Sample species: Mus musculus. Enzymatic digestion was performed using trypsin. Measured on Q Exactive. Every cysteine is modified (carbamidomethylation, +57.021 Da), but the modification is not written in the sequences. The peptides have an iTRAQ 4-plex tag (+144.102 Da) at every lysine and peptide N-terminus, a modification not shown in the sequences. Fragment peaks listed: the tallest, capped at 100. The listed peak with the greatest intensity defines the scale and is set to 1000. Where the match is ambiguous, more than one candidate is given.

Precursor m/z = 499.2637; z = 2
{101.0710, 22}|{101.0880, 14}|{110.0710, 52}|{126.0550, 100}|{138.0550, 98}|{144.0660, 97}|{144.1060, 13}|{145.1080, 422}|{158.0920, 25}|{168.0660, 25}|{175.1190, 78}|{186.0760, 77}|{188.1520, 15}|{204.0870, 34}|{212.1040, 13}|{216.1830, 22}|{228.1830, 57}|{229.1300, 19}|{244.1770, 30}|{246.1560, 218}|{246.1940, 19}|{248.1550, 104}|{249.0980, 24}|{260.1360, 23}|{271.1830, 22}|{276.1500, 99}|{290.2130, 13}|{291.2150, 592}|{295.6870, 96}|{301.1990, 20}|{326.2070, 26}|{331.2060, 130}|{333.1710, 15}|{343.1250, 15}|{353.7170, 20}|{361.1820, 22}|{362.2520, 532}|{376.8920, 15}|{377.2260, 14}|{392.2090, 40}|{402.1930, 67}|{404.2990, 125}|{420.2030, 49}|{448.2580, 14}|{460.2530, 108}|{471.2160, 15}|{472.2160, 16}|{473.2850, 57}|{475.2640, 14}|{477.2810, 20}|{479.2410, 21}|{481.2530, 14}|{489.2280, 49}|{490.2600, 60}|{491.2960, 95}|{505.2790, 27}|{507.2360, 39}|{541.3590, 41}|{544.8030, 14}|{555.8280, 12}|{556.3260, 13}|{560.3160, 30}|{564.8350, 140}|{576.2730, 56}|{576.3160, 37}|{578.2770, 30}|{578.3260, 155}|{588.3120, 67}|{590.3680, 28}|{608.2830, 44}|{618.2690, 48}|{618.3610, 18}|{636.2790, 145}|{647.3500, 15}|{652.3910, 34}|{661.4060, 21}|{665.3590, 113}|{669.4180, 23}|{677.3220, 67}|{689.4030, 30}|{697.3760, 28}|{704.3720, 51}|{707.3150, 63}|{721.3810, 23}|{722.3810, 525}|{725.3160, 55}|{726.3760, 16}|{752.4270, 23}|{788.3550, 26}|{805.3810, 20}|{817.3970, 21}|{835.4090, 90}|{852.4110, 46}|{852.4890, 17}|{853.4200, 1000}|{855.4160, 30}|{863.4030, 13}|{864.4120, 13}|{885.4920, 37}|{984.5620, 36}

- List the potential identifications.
  MGSSEAK
Conf.: very strong, 99%
Alternative assignments: nothing close

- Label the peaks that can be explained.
  291.22 (y1) | 362.25 (y2) | 491.30 (y3) | 578.33 (y4) | 665.36 (y5) | 722.38 (y6) | 276.15 (b1) | 333.17 (b2) | 420.20 (b3) | 507.24 (b4) | 636.28 (b5) | 707.32 (b6) | 473.29 (y3-H2O) | 560.32 (y4-H2O) | 647.35 (y5-H2O) | 704.37 (y6-H2O) | 402.19 (b3-H2O) | 489.23 (b4-H2O) | 618.27 (b5-H2O) | 248.16 (a1) | 392.21 (a3) | 479.24 (a4) | 608.28 (a5) | 490.26 (precursor-H2O^2) | 145.11 (intact tag)